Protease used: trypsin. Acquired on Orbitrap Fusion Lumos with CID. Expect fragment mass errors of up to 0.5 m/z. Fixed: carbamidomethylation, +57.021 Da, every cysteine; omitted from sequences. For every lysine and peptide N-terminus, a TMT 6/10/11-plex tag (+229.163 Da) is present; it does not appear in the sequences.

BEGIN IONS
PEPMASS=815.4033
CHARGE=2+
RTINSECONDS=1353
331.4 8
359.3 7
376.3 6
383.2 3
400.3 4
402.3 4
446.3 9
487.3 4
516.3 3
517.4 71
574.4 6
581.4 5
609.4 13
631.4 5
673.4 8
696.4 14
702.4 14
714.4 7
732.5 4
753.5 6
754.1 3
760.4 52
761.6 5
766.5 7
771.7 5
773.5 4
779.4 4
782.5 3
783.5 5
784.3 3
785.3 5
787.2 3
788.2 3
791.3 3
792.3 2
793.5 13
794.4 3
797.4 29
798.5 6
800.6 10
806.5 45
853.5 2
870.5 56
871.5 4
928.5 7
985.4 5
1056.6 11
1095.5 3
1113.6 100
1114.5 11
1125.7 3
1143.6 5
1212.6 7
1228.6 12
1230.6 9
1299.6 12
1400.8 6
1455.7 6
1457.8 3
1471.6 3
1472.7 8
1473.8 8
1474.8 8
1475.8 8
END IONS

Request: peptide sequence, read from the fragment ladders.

Precursor record: m/z 815.4033 | charge 2+ | neutral mass 1628.792 Da.

y ladder, starting at 19.018 for water plus a proton, read from the C-terminus:
y? 400.3: +381.3 = residues left unassigned
y? 487.3: +87.0 = S
y? 702.4: +215.1 = a gap, perhaps N + T, or Q + S
y? 773.5: +71.1 = A
y? 870.5: +97.0 = P
y? 1113.6: +243.1 = a gap, perhaps D + Q, or E + N, or G + W, or R + S
y? 1228.6: +115.0 = D
y? 1299.6: +71.0 = A
End of the y ladder to MH+: 330.2 = T with the terminal +229.16

With a proton (1.007) as the starting point, the b ladder from the N-terminus reads:
b1 331.4: +330.4 = T with the terminal +229.16
b2 402.3: +70.9 = A
b3 517.4: +115.1 = D
b? 631.4: +114.0 = possibly N, or G + G
b? 760.4: +129.0 = E
b? 928.5: +168.1 = a gap, perhaps A + P
b? 985.4: +56.9 = G
b? 1143.6: +158.2 = a gap, perhaps A + S, or G + T
b? 1230.6: +87.0 = S
b? 1455.7: +225.1 = a gap, perhaps P + Q
Spacing between the final b ion and MH+ minus water: 156.1 = R

Result: TAD<gap 114.0>EPAG<gap 158.2>S<gap 225.1>R, incomplete where a mass is shown.

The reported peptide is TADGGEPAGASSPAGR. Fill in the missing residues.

GG accounts for the 114.0 gap (calc. 114.043).
AS accounts for the 158.2 gap (calc. 158.069).
PAG accounts for the 225.1 gap (calc. 225.111).
The peptide's calculated mass is 1628.796 Da.

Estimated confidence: high, 99%
Fragment assignments:
m/z 1113.6: y13
m/z 517.4: b3
m/z 870.5: y10
m/z 760.4: b6
m/z 806.5: p-H2O^2
m/z 702.4: y8
m/z 1228.6: y14
m/z 1299.6: y15
m/z 1056.6: y12 or b10
m/z 1114.5: y13 13C
m/z 1230.6: b12
m/z 331.4: b1
m/z 1212.6: b12-H2O
m/z 928.5: b8
m/z 1455.7: b15
m/z 1143.6: b11
m/z 631.4: b5
m/z 985.4: b9
m/z 400.3: y4
m/z 487.3: y5
m/z 402.3: b2
m/z 773.5: y9
m/z 732.5: a6
m/z 871.5: y10 13C
m/z 1095.5: y13-H2O
m/z 1125.7: b11-H2O
m/z 383.2: y4-NH3
m/z 853.5: y10-NH3